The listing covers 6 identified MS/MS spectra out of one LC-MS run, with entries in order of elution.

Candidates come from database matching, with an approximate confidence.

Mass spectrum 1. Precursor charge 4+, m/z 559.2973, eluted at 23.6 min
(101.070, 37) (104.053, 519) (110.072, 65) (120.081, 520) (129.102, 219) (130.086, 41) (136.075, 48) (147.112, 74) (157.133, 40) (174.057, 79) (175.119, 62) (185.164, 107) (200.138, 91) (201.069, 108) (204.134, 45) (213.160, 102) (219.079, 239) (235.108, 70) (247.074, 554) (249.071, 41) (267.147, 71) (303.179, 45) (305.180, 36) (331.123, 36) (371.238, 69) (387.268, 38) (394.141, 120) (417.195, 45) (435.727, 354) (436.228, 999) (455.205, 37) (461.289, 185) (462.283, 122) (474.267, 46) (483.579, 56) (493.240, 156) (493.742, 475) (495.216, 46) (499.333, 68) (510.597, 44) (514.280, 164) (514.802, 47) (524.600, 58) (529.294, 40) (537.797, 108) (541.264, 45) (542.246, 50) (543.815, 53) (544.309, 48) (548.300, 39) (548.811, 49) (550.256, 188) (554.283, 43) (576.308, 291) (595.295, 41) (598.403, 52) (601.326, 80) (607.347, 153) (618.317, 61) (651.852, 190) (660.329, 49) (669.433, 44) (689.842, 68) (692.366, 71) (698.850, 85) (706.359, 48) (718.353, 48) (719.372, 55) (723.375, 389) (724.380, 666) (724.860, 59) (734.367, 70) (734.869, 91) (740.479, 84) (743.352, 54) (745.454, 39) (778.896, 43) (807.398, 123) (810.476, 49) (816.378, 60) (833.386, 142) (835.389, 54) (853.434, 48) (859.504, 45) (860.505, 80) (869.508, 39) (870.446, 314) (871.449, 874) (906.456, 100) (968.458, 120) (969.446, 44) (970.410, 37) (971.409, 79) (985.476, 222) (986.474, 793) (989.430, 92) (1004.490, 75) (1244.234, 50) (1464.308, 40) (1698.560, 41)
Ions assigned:
101.07: imm(Q)
120.08: imm(F)
175.12: y1
387.27: y3
417.20: b8²⁺
514.28: b5
543.82: y9²⁺
601.33: y10²⁺
651.85: y11²⁺
718.35: b7
745.45: y6
778.90: y14-NH3²⁺
816.38: b8-NH3
833.39: b8
859.50: y7
Match: TRAGQFGDVTDNINTKEIVR
Confidence: 0.90
Likely co-fragmented peptide: MDFFDRTGK (2+, m/z 558.76): y1 147.11, y2 204.13, b2 247.07, y3 305.18, b3 394.14, y5 576.31, y6 723.38, y7 870.45, b8 970.41, y8 985.48

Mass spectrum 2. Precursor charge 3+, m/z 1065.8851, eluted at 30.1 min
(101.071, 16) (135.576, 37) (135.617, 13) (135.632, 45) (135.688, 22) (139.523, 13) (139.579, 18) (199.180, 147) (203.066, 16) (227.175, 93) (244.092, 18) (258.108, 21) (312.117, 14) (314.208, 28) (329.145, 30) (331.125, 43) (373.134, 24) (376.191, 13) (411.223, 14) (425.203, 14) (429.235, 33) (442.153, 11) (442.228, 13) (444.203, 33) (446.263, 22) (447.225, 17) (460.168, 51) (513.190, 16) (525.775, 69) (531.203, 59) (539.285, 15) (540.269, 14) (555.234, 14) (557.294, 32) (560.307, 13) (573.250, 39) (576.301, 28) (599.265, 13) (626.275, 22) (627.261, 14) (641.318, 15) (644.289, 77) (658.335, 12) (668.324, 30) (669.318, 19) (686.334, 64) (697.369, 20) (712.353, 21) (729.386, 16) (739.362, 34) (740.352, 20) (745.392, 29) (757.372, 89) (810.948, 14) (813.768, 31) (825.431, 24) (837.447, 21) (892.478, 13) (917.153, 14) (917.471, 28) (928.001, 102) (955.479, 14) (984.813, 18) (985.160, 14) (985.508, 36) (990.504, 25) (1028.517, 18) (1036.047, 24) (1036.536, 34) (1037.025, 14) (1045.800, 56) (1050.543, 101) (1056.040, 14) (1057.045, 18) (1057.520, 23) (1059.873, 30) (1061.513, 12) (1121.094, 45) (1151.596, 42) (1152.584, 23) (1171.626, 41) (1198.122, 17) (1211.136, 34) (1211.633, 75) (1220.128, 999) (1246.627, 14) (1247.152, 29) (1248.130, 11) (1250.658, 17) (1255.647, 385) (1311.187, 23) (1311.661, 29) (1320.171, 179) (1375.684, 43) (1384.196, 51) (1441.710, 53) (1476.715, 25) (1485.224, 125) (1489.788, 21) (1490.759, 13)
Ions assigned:
101.07: imm(Q)
199.18: a2
203.07: internal SD
227.18: b2
244.09: internal DQ
258.11: internal QE
314.21: b3
329.15: internal QEA
331.13: internal SDQ
373.13: internal DQE
376.19: y4
411.22: b4-H2O
429.24: b4
447.23: y5
460.17: internal SDQE
525.78: y11²⁺
539.29: b5-H2O
540.27: b5-NH3
557.29: b5
560.31: y6
576.30: y12²⁺
658.34: a6
668.32: b6-H2O
669.32: b6-NH3
686.33: b6
697.37: y7
739.36: b7-H2O
740.35: b7-NH3
757.37: b7
810.95: y16²⁺
825.43: y9
892.48: y17²⁺
928.00: y18²⁺
955.48: b9
985.51: y19²⁺
1036.05: y20²⁺
1050.54: y11
1056.04: y21-NH3²⁺
1059.87: p-H2O³⁺
1121.09: y22²⁺
1151.60: y12
1171.63: y23²⁺
1211.14: y24-H2O²⁺
1211.63: y24-NH3²⁺
1220.13: y24²⁺
1247.15: y25-NH3²⁺
1250.66: y13
1255.65: y25²⁺
1311.19: y26-H2O²⁺
1311.66: y26-NH3²⁺
1320.17: y26²⁺
1375.68: y27-NH3²⁺
1384.20: y27²⁺
1441.71: y28²⁺
1476.72: y29-NH3²⁺
1485.22: y29²⁺
Match: LLSDQEAPTLGTDAYRLTVTPQGAHLASGGR
Confidence: 0.99

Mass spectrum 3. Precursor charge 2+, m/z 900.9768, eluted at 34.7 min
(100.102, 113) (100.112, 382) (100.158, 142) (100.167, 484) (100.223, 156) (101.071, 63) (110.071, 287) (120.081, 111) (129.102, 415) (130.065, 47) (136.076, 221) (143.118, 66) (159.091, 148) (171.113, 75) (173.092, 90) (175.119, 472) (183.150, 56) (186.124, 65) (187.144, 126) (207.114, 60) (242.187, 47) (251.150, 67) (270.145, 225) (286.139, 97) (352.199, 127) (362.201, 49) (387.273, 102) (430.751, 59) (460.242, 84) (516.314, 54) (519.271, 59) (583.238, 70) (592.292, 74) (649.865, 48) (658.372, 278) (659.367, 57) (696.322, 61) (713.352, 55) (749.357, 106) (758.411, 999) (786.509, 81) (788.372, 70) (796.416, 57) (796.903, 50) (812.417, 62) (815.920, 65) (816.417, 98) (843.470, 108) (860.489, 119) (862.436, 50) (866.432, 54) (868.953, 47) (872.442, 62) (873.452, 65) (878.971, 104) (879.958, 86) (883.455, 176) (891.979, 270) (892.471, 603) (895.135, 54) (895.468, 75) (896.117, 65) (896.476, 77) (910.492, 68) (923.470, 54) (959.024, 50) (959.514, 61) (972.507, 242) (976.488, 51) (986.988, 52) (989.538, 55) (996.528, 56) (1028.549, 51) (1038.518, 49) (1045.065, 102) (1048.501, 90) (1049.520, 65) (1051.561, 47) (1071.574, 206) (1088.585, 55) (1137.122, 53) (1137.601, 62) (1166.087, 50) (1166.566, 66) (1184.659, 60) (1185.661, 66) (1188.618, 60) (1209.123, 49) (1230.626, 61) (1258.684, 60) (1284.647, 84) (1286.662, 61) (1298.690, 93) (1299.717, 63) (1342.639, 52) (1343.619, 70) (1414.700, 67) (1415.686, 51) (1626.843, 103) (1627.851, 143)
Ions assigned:
143.12: a2
171.11: b2
175.12: y1
286.14: b3
387.27: y3
516.31: y4
583.24: b6-NH3
649.87: y11-NH3²⁺
658.37: y11²⁺
696.32: b7-NH3
713.35: b7
758.41: y13²⁺
812.42: b8
815.92: y14²⁺
816.42: y14²⁺ iso1
843.47: y7-NH3
860.49: y7
891.98: p-H2O²⁺
892.47: p-NH3²⁺
972.51: y8-NH3
989.54: y8
1071.57: y9-NH3
1184.66: y10-NH3
1185.66: y10-NH3 iso1
1298.69: y11-NH3
1414.70: b13
1626.84: b15
1627.85: b15 iso1
Match: GLDAENLVESTREVLR
Confidence: 0.99

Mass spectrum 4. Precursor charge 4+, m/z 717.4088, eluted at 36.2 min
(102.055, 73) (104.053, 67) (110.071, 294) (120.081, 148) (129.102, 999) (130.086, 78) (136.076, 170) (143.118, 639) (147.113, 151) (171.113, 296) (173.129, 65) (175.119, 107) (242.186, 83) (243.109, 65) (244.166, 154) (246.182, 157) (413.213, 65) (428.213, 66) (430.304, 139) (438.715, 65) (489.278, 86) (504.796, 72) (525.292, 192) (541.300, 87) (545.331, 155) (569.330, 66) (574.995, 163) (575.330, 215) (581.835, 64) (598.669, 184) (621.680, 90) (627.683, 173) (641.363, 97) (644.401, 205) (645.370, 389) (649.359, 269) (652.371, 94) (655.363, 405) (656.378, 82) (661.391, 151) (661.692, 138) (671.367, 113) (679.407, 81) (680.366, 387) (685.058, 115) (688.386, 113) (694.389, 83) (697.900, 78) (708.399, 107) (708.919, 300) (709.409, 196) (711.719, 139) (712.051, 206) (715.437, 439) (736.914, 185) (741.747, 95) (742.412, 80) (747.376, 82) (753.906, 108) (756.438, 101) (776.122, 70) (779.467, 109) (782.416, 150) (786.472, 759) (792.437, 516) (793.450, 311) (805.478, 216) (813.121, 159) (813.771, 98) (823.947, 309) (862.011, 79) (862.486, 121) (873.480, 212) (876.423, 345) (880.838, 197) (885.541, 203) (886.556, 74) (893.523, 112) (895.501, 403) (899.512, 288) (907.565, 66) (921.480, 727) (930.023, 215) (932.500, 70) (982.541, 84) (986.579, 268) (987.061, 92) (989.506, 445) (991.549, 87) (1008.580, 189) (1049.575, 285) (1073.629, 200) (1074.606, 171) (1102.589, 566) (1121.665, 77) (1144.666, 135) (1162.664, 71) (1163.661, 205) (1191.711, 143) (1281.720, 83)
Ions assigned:
110.07: imm(H)
129.10: y1-H2O
130.09: y1-NH3
143.12: a2
147.11: y1
171.11: b2
243.11: internal NGA
246.18: y2
413.21: b5
430.30: y4
504.80: b11²⁺
545.33: y5
575.00: b17³⁺
575.33: b17³⁺ iso1
598.67: b18³⁺
627.68: b19³⁺
641.36: y13²⁺
644.40: y6
679.41: b14²⁺
694.39: b21³⁺
697.90: y14²⁺
715.44: y7
736.91: b15²⁺
741.75: b23³⁺
782.42: b9
786.47: y8
793.45: b16²⁺
813.12: b25³⁺
823.95: y16²⁺
873.48: y17²⁺
885.54: y9
895.50: b10
899.51: y27³⁺
930.02: y18²⁺
932.50: b19-NH3²⁺
982.54: b20-H2O²⁺
986.58: y10
991.55: b20²⁺
1008.58: b11
1073.63: y11
1121.67: b12
1144.67: y12
1163.66: y23²⁺
1281.72: y13
Match: AVNGAKPGSIILVHDIHASTVAAVDAIVK
Confidence: 0.99
Likely co-fragmented peptide: GYERQIEILKEFGVNSIR (3+, m/z 717.73): y1 175.12, y4 489.28, y6 645.37, b6 747.38, y7 792.44, b7 876.42, y8 921.48, b8 989.51, y9 1049.58, b9 1102.59, y10 1162.66

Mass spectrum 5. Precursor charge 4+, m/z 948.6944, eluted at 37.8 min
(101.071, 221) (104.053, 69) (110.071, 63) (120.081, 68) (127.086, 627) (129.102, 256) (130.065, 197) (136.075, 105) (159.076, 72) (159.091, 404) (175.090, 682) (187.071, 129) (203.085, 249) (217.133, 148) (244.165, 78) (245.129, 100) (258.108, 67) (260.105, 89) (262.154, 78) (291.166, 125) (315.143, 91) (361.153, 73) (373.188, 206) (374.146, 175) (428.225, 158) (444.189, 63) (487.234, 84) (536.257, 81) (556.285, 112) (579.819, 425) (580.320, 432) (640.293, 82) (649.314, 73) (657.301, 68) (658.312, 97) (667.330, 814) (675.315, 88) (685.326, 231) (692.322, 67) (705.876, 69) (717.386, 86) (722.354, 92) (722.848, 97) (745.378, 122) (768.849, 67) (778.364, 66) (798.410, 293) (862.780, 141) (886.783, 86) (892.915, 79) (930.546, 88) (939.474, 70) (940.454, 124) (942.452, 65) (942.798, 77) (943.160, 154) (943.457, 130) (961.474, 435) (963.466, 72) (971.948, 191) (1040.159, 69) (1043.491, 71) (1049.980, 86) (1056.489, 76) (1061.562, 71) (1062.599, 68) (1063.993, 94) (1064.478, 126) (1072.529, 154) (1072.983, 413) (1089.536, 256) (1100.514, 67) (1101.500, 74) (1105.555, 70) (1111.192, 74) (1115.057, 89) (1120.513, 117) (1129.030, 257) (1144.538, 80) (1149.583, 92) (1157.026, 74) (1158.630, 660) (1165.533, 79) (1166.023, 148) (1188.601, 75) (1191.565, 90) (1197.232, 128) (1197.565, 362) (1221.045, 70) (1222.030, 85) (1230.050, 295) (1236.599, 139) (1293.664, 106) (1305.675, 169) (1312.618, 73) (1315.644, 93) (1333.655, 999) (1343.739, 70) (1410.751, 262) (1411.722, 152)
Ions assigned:
101.07: imm(Q)
104.05: imm(M)
110.07: imm(H)
120.08: imm(F)
129.10: y1-H2O
136.08: imm(Y)
159.08: internal GT
159.09: imm(W)
175.09: a2
203.09: b2
217.13: internal PF-CO
245.13: internal PF
258.11: internal EQ
260.11: b3
291.17: y3
315.14: internal WQ
361.15: b4
373.19: internal QPF
428.23: y4
444.19: b5-H2O
556.29: y5
657.30: b7-H2O
667.33: y11²⁺
675.32: b7
685.33: y6
722.35: y12-H2O²⁺
722.85: y12-NH3²⁺
798.41: y7
943.46: y23³⁺
961.47: y8
1064.48: b20-NH3²⁺
1072.98: b20²⁺
1089.54: y9
1120.51: b11
1144.54: y29³⁺
1157.03: b21-H2O²⁺
1166.02: b21²⁺
1197.23: y31³⁺
1197.57: y31³⁺ iso1
1221.05: b22-H2O²⁺
1230.05: b22²⁺
1236.60: y10
1315.64: y11-H2O
1333.66: y11
Match: AMGTTNVDSSRFKDSMSITDWQPFQYLEQHGSK
Confidence: 0.99

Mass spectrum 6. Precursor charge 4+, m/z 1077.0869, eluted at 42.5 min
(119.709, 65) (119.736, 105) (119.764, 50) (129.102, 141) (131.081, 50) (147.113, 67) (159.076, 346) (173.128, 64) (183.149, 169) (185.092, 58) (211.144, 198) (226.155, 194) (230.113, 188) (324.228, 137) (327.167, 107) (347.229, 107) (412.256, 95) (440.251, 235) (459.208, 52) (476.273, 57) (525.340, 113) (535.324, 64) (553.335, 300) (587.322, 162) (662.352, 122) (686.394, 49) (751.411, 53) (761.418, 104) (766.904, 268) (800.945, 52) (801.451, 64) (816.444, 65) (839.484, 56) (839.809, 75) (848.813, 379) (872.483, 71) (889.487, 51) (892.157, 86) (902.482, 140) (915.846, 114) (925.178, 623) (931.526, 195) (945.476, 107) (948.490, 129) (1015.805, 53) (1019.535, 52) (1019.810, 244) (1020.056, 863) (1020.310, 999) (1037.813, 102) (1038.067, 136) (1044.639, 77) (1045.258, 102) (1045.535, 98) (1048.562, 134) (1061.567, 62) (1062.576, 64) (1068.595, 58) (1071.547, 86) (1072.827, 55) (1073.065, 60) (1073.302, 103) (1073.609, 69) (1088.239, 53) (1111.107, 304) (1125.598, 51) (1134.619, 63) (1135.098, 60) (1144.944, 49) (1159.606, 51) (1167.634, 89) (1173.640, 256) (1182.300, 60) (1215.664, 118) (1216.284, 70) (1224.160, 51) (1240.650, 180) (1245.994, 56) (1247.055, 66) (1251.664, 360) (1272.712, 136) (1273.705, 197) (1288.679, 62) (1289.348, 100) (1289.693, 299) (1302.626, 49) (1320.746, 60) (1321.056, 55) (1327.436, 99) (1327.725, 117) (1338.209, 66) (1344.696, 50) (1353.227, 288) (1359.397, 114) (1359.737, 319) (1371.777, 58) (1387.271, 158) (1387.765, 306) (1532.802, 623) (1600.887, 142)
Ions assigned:
129.10: y1-H2O
131.08: a2
147.11: y1
159.08: b2
183.15: internal PI-CO
211.14: internal PI
226.16: internal PK
230.11: b3
324.23: internal PIL
327.17: b4
347.23: y3
412.26: a5
440.25: b5
476.27: y4
525.34: a6
535.32: b6-H2O
553.34: b6
662.35: y5
751.41: b14²⁺
761.42: y6
766.90: y13²⁺
800.95: b15²⁺
801.45: b15²⁺ iso1
816.44: y14²⁺
892.16: b24³⁺
902.48: y23³⁺
925.18: b25³⁺
931.53: y8
1019.81: y35⁴⁺
1020.06: y35⁴⁺ iso1
1020.31: y35⁴⁺ iso2
1072.83: p-NH3⁴⁺
1125.60: b30³⁺
1134.62: y19²⁺
1173.64: y10
1182.30: b32³⁺
1240.65: y21²⁺
1251.66: y32³⁺
1288.68: y11
1289.35: y33³⁺
1289.69: y33³⁺ iso1
1344.70: y23-NH3²⁺
1353.23: y23²⁺
1359.40: y35³⁺
1359.74: y35³⁺ iso1
1387.27: b25²⁺
1387.77: b25²⁺ iso1
1532.80: y13
1600.89: b15
Match: TGAPILPLFRTNYGVPKPDKNKEHVPFDEIGIVWESIK
Confidence: 0.99

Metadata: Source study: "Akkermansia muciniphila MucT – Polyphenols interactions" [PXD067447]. The material is from Akkermansia muciniphila ATCC BAA-835. Sample details: strain: MucT (ATCC BAA-835); material: cells; medium: basal medium; treatment: vehicle control; time: 21 h. Protease used: trypsin. Instrument: Orbitrap Exploris 480; fragmentation: HCD.